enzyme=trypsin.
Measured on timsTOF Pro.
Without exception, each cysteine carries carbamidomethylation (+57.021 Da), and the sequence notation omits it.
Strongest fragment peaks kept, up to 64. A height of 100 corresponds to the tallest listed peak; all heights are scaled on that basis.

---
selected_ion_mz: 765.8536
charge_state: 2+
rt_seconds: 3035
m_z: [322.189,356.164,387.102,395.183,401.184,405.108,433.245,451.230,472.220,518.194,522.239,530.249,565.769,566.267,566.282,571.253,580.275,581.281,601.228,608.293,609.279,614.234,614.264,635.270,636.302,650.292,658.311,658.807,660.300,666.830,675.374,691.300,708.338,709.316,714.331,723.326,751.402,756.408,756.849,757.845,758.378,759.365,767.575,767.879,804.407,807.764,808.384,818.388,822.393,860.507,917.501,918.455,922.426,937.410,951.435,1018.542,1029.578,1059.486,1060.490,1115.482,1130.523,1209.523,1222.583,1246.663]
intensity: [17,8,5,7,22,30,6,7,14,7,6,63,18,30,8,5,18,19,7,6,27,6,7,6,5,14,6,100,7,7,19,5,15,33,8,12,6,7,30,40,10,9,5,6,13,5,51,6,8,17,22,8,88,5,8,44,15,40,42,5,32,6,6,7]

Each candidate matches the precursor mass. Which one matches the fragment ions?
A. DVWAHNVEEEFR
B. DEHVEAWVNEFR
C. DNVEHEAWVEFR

The peptide is DVWAHNVEEEFR (A). Matched b and y fragment ions: 19 for A, 4 for B and 4 for C.

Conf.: 99%
What each peak is:
y_2 +FR: 322.189
y_3 +E: 451.230
y_4 +E: 580.275
y_5 +E: 709.316
y_6 +V: 808.384
y_7 +N: 922.426
y_8 +H: 1059.486
y_8++: 530.249
y_9 +A: 1130.523
y_9++: 565.769
y_10++ +W: 658.807
y_11++ +V: 708.338
b_3 +DVW: 401.184
b_4 +A: 472.220
b_5 +H: 609.279
b_6 +N: 723.326
b_7 +V: 822.393
b_8 +E: 951.435
b_10 +EE: 1209.523
y_5-H2O: 691.300
y_10-NH3++: 650.292
a_5: 581.281
precursor-H2O++: 756.849
WAH internal: 395.183
y_8 M+1: 1060.490